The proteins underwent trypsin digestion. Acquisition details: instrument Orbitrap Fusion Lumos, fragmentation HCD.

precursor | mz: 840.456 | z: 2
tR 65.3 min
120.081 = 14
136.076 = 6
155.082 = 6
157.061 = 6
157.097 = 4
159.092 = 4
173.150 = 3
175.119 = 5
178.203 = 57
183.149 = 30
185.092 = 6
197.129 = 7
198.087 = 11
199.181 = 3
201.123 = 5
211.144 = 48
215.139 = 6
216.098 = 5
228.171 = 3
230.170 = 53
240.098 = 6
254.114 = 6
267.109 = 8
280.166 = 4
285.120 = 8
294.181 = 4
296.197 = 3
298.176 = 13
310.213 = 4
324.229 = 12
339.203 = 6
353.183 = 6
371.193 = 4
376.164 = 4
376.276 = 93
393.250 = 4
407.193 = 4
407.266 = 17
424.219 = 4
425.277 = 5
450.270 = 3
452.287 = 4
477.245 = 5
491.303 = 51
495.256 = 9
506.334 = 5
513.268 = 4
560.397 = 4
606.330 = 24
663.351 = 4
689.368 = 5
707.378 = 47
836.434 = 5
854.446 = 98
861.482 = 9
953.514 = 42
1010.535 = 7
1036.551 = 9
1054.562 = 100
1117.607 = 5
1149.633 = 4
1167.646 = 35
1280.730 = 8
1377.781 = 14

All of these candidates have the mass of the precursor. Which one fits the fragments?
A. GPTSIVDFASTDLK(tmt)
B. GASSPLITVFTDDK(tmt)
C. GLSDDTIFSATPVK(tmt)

B, that is, GASSPLITVFTDDK(tmt).

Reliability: very high
Explained peaks: 376.276 y_1 | 491.303 y_2 | 606.330 y_3 | 707.378 y_4 | 854.446 y_5 | 953.514 y_6 | 1054.562 y_7 | 1167.646 y_8 | 1280.730 y_9 | 1377.781 y_10 | 216.098 b_3 | 513.268 b_6 | 689.368 y_4-H2O | 836.434 y_5-H2O | 1036.551 y_7-H2O | 1149.633 y_8-H2O | 198.087 b_3-H2O | 285.120 b_4-H2O | 495.256 b_6-H2O | 157.097 internal SP-CO | 183.149 internal PL-CO | 185.092 internal SP | 197.129 internal IT-H2O | 201.123 internal TV | 211.144 internal PL | 215.139 internal IT | 280.166 internal SPL-H2O | 298.176 internal SPL | 324.229 internal PLI | 425.277 internal PLIT | 120.081 Imm-F | 230.170 cleaved tag